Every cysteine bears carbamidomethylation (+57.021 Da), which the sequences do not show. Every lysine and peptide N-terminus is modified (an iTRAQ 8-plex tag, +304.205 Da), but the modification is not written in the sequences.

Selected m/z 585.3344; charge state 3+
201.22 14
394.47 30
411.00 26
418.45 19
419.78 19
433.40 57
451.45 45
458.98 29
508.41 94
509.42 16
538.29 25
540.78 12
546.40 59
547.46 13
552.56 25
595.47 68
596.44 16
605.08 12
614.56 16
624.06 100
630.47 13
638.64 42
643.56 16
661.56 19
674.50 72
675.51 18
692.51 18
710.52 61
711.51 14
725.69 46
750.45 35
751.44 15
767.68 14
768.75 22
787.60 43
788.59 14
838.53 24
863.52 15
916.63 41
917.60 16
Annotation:
b4(2+) 394.47
y5-18(2+) 411.00
y5(2+) 419.78
b1 433.40
y1 451.45
b5(2+) 458.98
y2 508.41
y2 isotope 509.42
y7(2+) 540.78
b2 546.40
b2 isotope 547.46
y3 595.47
y3 isotope 596.44
y8(2+) 605.08
b8(2+) 624.06
b9-18(2+) 643.56
y9(2+) 661.56
b3 674.50
b3 isotope 675.51
y4-18 692.51
y4 710.52
y4 isotope 711.51
b4 787.60
b4 isotope 788.59
y5 838.53
b5 916.63
b5 isotope 917.60
Peptide: QIQLEQDSGK
Est. probability: 99%
Competing matches: none in contention
Molecular formula: C61[13C]14H128N20[15N]2O25
Theoretical neutral mass: 1752.9831 Da
Mass error: -1.0 ppm
Intensity explained: 76%
Backbone bonds with an ion: 9 of 9
Source protein: Glutamyl-tRNA(Gln) amidotransferase subunit B, mitochondrial (Gatb, A6J5Y1)
Precursor neutral mass: 1752.981 Da
Stretches of unproven order: none

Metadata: The sample under study is from Rattus rattus. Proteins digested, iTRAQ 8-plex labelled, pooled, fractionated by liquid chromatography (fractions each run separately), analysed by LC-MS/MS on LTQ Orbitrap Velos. Sample conditions: material: INS-1E insulinoma cells; strain: INS-1E. The proteins had been digested by trypsin. MS2 spectra: CID, acquired on LTQ Orbitrap Velos. Fragment m/z values are accurate only to about 0.5.